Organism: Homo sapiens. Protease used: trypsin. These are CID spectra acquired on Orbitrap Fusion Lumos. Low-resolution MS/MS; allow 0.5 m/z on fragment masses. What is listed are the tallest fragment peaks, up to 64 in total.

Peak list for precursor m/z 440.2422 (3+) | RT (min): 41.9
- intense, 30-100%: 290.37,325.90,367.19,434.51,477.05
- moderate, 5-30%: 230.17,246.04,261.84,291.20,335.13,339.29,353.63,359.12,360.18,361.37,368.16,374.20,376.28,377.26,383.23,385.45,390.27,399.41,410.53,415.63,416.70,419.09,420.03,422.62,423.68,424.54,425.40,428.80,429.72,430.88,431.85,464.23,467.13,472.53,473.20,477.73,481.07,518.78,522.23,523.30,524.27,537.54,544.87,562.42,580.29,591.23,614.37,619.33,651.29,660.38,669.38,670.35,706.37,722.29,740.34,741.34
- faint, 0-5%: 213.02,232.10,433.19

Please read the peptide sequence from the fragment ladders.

The precursor at m/z 440.2422 with charge 3+ has a neutral mass of 1317.705 Da.

In the y series, reading runs from the C-terminus and begins at water plus a proton (19.018):
y2 246.04: +227.02 = a gap (could be A + R, or L/I + N, or Q + V, in either order)
y3 359.12: +113.08 = L/I
y4 522.23: +163.11 = Y
y5 669.38: +147.15 = F
y6 740.34: +70.96 = A
Gap from the last y ion to MH+: 578.37 = a gap (could be W + Y, after taking off the terminal +229.16, in either order)

Reading the b ions from the N-terminus, with a proton (1.007) as the start:
b1 367.19: +366.18 = H with the terminal +229.16
b2 464.23: +97.04 = P

Between the cleavages of b 464.23 and y 740.34, by the precursor mass: 115.15 = D

These steps get as far as [TMT6plex]-HPDAFYL[227.02 Da], leaving the gaps open. Each L may be isoleucine.

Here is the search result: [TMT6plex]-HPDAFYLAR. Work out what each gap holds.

- AR: calculated 227.138, observed 227.02
Its calculated mass is 1317.703 Da, and the precursor gives 1317.705.

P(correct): 99%
Marked peaks: y2 (246.04), y4++ (261.84), b3++ (290.37), b4++ (325.90), y5++ (335.13), y3 (359.12), b1 (367.19), b1 isotope (368.16), b5++ (399.41), parent-H2O+++ (434.51), b2 (464.23), y8++ (477.05), y4 (522.23), y5 (669.38), y6 (740.34)